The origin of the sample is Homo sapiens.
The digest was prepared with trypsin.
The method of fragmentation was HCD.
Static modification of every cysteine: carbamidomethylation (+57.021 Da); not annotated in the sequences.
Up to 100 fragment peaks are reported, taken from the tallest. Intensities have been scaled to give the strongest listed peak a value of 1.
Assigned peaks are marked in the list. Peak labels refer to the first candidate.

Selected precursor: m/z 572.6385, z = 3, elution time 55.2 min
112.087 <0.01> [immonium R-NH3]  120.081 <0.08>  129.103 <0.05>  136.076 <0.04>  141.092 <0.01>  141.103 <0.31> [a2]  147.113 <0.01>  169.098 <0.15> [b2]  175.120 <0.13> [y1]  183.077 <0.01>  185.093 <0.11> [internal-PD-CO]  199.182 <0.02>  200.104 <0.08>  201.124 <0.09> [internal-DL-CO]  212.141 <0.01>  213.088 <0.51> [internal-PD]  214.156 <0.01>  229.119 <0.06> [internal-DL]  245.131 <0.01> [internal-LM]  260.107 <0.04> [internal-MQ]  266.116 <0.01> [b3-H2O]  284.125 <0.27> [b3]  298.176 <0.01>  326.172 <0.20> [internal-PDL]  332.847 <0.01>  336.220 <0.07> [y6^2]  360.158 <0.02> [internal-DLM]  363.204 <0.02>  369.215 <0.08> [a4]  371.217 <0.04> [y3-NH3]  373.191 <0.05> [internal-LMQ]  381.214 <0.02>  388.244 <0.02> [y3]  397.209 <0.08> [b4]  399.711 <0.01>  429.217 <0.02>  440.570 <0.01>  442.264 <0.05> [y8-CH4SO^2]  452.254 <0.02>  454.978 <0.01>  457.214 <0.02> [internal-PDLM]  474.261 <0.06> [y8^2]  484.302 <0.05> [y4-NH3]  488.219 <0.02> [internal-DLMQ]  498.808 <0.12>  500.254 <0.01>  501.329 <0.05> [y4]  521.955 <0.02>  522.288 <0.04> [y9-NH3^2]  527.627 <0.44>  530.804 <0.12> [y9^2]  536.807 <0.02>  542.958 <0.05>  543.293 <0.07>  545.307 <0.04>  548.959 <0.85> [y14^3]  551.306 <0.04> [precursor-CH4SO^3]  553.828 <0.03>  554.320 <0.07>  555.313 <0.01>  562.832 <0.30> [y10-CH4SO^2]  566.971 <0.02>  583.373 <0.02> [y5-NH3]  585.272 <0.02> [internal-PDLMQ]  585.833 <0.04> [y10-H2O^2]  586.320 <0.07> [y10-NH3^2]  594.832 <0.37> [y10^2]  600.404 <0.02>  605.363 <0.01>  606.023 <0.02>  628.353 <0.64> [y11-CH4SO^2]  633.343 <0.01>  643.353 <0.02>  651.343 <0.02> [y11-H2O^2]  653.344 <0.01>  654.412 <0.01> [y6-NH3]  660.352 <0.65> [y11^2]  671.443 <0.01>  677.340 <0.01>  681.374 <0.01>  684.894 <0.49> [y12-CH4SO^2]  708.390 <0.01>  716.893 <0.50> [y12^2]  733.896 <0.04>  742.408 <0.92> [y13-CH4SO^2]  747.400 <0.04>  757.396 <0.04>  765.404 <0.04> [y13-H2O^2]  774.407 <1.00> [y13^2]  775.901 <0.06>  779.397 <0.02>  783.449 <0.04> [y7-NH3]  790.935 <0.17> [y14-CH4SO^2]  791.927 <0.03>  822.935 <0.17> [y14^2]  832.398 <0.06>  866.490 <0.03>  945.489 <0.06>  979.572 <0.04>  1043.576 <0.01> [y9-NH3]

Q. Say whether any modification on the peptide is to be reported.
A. Yes. Modification(s): oxidation on M8.

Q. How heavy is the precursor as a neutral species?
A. M = (m/z − 1.00728) × 3 = 1714.894 Da.

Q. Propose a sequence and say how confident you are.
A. APDLMQIM(ox)EAVLGRR
Match probability: 99%